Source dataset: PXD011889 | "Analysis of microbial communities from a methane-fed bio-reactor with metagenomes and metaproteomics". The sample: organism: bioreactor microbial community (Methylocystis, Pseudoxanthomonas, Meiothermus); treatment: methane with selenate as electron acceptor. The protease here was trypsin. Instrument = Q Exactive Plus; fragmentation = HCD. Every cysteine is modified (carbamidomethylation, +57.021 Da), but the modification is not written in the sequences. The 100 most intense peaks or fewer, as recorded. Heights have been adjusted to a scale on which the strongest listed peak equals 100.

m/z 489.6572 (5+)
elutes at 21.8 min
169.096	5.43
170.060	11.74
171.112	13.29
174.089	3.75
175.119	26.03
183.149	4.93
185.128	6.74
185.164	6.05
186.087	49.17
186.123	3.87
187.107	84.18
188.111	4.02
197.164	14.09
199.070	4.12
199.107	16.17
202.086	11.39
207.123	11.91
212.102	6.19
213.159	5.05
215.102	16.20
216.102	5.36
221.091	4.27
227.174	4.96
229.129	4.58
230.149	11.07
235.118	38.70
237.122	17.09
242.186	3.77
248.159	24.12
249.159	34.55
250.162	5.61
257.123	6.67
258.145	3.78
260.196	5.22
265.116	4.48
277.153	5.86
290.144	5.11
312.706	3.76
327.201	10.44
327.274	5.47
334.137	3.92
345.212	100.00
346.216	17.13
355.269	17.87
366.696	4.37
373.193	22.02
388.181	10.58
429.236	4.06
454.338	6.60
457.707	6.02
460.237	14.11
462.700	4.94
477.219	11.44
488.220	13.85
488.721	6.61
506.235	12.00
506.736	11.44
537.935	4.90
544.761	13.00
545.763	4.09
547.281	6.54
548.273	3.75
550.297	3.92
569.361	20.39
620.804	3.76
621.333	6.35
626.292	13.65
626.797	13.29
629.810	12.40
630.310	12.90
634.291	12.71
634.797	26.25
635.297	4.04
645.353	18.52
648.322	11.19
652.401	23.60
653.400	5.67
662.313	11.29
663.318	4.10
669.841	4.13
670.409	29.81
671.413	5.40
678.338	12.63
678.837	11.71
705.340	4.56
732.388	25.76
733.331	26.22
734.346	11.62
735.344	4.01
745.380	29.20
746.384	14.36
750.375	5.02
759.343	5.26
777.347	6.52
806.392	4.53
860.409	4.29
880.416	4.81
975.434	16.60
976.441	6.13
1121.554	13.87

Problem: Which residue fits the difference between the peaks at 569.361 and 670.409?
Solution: The separation is 101.048, consistent with threonine (T) at residue mass 101.048.

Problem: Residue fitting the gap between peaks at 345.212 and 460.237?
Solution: The two peaks differ by 115.025; this matches aspartate (D), residue mass 115.027.

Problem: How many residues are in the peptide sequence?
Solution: Number of residues: 25.

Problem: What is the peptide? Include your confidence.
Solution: KIIVDTYGGAAPHGGGAFSGKDPTK, secure, 99%

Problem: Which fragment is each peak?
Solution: 345.212 y3+, 186.087 internal-GGA, 670.409 b6+, 732.388 y7+, 248.159 y2+, 652.401 b6-H2O+, 569.361 b5+, 645.353 y6+, 355.269 b3+, 346.216 y3+ isotope, 460.237 y4+, 1121.554 y12+, 630.310 y13++ isotope, 678.338 y14++, 629.810 y13++, 678.837 y14++ isotope, 477.219 internal-PHGGGA, 230.149 y2-H2O+, 388.181 internal-SGKD, 327.201 y3-H2O+, 257.123 internal-GGAA, 454.338 b4+, 653.400 b6-H2O+ isotope, 327.274 a3+, 671.413 b6+ isotope, 537.935 y18+++, 705.340 y15-NH3++, 806.392 y18++, 366.696 y7++, 242.186 b2+, 620.804 y13-H2O++